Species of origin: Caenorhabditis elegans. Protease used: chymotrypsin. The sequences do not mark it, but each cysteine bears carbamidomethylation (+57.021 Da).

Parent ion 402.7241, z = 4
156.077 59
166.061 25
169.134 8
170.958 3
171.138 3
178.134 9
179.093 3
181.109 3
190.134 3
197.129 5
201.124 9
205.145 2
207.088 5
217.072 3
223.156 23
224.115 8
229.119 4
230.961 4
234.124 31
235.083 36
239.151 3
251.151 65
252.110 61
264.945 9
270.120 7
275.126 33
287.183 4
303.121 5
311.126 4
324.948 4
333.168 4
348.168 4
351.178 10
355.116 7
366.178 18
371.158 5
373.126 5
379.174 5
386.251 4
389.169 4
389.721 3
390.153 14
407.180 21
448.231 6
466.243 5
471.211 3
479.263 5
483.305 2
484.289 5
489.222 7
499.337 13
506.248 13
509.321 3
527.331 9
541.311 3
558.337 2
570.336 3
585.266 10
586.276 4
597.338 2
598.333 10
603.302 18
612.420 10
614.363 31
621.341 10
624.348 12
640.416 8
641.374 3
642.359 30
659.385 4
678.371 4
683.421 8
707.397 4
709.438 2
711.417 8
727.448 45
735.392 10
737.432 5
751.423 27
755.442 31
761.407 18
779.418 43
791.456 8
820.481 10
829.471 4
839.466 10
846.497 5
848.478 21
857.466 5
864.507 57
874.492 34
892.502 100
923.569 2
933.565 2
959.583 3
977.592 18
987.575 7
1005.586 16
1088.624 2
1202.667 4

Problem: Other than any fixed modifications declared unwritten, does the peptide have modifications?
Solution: Modifications to report: none.

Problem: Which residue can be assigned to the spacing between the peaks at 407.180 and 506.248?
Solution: The gap amounts to 99.068; the matching residue is valine (V) at residue mass 99.068.

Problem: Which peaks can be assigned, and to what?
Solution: y1+ +H at 156.077; y3+ +NH at 407.180; y4+ +V at 506.248; y5+ +P at 603.302; b2+ +LH at 251.151; b3+ +D at 366.178; b4+ +I at 479.263; b7+ +VRG at 791.456; b8+ +T at 892.502; b9+ +L at 1005.586; y2-H2O+ at 275.126; y3-H2O+ at 389.169; y3-NH3+ at 390.153; y4-NH3+ at 489.222; y5-NH3+ at 586.276; b3-H2O+ at 348.168; b8-H2O+ at 874.492; b9-H2O+ at 987.575; a2+ at 223.156; a8+ at 864.507; a9+ at 977.592; internal VNH at 351.178; internal PVNH at 448.231; internal DIVR at 484.289

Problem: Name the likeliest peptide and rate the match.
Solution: LHDIVRGTLPVNHH, 99%

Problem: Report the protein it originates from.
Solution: 26S proteasome non-ATPase regulatory subunit 7 (rpn-8, O61792), residues 245 to 258.

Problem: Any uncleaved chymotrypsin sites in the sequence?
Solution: 1 missed: after L1.